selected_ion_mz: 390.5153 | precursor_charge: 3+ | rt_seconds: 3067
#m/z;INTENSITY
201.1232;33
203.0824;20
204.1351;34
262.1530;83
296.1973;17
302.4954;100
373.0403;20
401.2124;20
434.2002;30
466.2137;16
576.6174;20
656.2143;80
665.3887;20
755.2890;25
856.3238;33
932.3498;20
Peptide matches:
* LSLTVC(cys)GDSR 90%
Modifications: cysteinylation on C6
Monoisotopic mass: 1168.5216 Da
Intensity explained: 53%
Bond coverage: 6 of 9
Protein match: Glypican-2 (GPC2, Q8N158)
Species: Homo sapiens
Peak labels:
b2: 201.1232
y2: 262.1530
b3-H2O: 296.1973
y4: 434.2002
y5: 656.2143
y6: 755.2890
y7: 856.3238

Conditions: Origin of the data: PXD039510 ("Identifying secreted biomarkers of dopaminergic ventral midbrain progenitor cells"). The biological material was derived from Homo sapiens. The sample: method: label-free LC-MS/MS, Q Exactive HF-X. Enzyme used for proteolysis: trypsin. The peptide ions were fragmented by HCD.